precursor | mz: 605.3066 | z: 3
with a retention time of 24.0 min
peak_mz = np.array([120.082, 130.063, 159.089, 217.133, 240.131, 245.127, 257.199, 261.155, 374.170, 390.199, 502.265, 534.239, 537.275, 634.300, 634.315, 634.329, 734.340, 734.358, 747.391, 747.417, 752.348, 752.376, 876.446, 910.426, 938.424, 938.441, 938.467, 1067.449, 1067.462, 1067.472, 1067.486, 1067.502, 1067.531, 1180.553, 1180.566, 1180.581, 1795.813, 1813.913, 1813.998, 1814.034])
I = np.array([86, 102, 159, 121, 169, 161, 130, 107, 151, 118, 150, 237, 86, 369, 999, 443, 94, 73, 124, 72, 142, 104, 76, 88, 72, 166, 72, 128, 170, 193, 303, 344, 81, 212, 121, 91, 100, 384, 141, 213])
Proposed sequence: PSLHSETWEIPFEKN, probable, 90%
Molecular formula: C83H120N20O26; Backbone bonds with an ion: 7 of 14; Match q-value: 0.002; Protein match: Integrin alpha-L (ITGAL, P20701); Location: 756-770; Precursor neutral mass: 1812.898 Da
Marked peaks:
261.155	y2
390.199	y3
537.275	y4
634.315	y5
747.391	y6
876.446	y7
752.348	b7
938.441	b8
1067.486	b9
534.239	b9^2
1180.566	b10
734.340	b7-H2O
374.170	int PFE
502.265	int PFEK
120.082	imm(F)
159.089	imm(W)

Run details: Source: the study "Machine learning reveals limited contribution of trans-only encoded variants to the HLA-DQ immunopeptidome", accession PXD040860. The sample was sourced from Homo sapiens. The sample: run type: fraction series; strain: IHW09084; material: HLA-homozygous B lymphoblastoid cells; medium: RPMI with 15% fetal bovine serum and sodium pyruvate; extract: HLA-DQ-bound peptides (SPVL3 antibody affinity eluate); fraction: RP-HPLC fraction 22. These are peptides measured without any protease digest. MS used: TripleTOF 5600.